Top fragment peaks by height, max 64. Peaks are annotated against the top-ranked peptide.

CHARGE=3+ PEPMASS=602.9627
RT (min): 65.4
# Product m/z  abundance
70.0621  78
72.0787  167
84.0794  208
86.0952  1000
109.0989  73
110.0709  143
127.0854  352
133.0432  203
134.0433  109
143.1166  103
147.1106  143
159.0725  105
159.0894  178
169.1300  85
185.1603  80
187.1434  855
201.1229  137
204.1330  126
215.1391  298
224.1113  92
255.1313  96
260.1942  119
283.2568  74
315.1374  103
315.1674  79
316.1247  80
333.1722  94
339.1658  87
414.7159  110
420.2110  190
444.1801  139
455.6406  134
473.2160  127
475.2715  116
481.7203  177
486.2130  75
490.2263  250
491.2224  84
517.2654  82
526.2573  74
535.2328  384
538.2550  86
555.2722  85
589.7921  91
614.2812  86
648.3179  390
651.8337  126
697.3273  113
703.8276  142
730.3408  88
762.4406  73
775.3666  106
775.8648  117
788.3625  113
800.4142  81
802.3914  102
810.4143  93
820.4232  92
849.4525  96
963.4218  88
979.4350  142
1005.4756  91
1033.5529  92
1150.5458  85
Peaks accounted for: 84.0794 = K-NH3 immonium, 86.0952 = L/I immonium, 133.0432 = C(cam) immonium, 147.1106 = y1, 159.0894 = W immonium, 187.1434 = a2, 204.1330 = y2, 215.1391 = b2, 315.1674 = y3-H2O, 316.1247 = internal-EW, 333.1722 = y3, 420.2110 = y4, 481.7203 = y8-NH3++, 490.2263 = y8++, 535.2328 = y5, 538.2550 = y9-NH3++, 648.3179 = y6, 697.3273 = b7-H2O, 703.8276 = y12++, 788.3625 = y14-NH3++, 802.3914 = y7-NH3, 810.4143 = b8-H2O, 979.4350 = y8
Best candidate: TLGEWAGLC[+57.0215]K[+43.0058]IDSEGK
Conf.: probable, 90%
Formula: C77H123N21O27S | Monoisotopic mass: 1805.8618 Da | Error: +2.5 ppm | Share of listed intensity explained: 56% | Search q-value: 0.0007 | Order not shown by the fragments: T1-L2, G3-E4, W5-L8, C9-K10

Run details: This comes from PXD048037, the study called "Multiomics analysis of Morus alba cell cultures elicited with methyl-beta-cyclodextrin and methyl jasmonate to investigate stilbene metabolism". This sample is of Morus alba origin. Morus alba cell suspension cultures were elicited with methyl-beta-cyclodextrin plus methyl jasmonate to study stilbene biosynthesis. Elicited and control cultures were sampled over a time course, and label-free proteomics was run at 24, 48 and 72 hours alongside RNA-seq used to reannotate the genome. Proteolysis was carried out with trypsin. The measurements used 6550 iFunnel Q-TOF LC/MS as the mass spectrometer and CID for fragmentation.